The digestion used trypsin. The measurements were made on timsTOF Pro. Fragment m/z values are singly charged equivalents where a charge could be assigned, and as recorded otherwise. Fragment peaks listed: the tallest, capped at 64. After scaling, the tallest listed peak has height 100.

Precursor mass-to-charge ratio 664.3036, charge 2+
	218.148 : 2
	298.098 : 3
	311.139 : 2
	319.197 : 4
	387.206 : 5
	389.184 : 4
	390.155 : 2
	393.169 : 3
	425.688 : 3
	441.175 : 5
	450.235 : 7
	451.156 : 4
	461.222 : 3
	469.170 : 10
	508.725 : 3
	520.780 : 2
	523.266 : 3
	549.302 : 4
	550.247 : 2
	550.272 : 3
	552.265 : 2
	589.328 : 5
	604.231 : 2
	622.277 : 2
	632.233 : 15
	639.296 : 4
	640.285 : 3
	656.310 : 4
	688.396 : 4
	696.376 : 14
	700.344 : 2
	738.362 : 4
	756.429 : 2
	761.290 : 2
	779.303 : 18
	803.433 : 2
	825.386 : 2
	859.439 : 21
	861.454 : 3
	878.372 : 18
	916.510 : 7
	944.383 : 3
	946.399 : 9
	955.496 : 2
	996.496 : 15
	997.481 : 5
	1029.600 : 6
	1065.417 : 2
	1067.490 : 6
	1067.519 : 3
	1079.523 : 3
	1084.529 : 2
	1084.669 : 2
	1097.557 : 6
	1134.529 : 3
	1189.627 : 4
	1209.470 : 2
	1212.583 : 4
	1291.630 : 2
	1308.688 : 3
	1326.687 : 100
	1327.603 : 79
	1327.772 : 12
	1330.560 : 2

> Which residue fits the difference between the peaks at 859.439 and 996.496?
The gap amounts to 137.057; the matching residue is histidine (H) at residue mass 137.059.

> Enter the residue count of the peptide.
11 residues long.

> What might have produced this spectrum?
DDTHYFVMTAK
Estimated probability: 99%

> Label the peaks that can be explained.
218.148 y_2, 319.197 y_3, 450.235 y_4, 549.302 y_5, 696.376 y_6, 859.439 y_7, 996.496 y_8, 1097.557 y_9, 1212.583 y_10, 469.170 b_4, 632.233 b_5, 779.303 b_6, 390.155 b_6++, 878.372 b_7, 1079.523 y_9-H2O, 451.156 b_4-H2O, 761.290 b_6-H2O, 441.175 a_4, 1327.603 precursor